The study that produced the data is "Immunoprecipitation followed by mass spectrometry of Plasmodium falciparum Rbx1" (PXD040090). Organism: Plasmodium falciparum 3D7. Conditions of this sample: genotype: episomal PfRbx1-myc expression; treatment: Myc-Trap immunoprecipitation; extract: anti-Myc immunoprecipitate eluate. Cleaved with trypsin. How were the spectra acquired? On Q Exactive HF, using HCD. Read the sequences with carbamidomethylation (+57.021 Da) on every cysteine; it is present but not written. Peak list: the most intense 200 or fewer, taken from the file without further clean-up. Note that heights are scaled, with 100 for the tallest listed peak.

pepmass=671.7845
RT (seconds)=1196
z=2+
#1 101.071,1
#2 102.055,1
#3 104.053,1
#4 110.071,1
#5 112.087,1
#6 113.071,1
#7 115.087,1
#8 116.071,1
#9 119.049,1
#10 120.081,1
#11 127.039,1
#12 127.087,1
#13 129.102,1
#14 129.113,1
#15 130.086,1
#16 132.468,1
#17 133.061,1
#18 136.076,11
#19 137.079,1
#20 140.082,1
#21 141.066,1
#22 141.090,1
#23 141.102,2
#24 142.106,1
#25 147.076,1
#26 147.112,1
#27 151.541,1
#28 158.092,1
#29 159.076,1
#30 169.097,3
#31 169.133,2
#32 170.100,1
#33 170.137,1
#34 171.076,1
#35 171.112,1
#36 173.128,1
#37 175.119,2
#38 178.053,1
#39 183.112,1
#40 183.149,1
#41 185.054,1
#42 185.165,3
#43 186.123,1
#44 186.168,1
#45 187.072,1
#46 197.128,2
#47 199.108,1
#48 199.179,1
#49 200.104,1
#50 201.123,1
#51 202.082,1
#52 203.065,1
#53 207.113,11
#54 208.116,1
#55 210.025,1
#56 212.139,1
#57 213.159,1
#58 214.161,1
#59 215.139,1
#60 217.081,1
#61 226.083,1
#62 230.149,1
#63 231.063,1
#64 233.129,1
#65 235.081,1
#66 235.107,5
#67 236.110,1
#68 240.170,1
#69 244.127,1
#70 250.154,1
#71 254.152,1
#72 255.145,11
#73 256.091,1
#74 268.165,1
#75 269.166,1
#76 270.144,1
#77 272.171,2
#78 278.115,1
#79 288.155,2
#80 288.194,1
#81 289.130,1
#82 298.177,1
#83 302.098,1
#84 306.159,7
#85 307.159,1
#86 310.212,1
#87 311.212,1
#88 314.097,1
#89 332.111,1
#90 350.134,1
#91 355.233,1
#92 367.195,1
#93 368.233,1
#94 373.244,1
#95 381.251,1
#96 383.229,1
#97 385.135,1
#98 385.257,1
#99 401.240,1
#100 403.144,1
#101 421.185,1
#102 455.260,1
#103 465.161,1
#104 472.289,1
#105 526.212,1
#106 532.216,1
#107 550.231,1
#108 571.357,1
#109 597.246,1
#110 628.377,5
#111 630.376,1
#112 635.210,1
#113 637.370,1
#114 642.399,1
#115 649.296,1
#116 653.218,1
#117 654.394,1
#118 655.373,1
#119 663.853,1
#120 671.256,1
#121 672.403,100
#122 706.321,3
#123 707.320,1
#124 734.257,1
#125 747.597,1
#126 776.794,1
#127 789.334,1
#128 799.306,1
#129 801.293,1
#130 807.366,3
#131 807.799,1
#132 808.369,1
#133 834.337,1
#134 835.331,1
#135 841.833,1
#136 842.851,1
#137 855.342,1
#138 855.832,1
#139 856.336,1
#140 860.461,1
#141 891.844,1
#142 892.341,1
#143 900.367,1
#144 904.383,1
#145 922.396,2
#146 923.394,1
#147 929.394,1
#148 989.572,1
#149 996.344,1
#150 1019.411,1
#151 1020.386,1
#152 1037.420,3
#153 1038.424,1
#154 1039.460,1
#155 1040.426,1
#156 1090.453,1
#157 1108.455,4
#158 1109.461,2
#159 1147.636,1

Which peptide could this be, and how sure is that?
AYADDTGVEDMR
Conf.: 0.99

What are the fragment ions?
102.06 → immonium E
104.05 → immonium M
112.09 → immonium R-NH3
129.11 → immonium R
136.08 → immonium Y
137.08 → immonium Y isotope
141.07 → int TG-H2O
158.09 → y1-NH3
159.08 → int TG
175.12 → y1
187.07 → int AD
203.07 → int DD-CO
207.11 → a2
208.12 → a2 isotope
217.08 → int DT
231.06 → int DD
235.11 → b2
236.11 → b2 isotope
289.13 → y2-NH3
302.10 → int ADD
306.16 → y2
307.16 → y2 isotope
314.10 → int DDT-H2O
332.11 → int DDT
350.13 → int YAD
403.14 → int ADDT
421.19 → y3
465.16 → int YADD
532.22 → y4-H2O
550.23 → y4
649.30 → y5
706.32 → y6
707.32 → y6 isotope
807.37 → y7
808.37 → y7 isotope
1020.39 → y9-NH3
1090.45 → y10-H2O
1108.46 → y10
1109.46 → y10 isotope

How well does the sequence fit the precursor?
The theoretical m/z is 671.7826, which gives an error of +2.8 ppm.

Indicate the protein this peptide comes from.
glutamate--tRNA ligase (PF3D7_1349200, Q8IDK7), residues 402 to 413.

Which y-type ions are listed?
y1, y2, y3, y4, y5, y6, y7 and y10.

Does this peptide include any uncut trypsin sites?
It has none.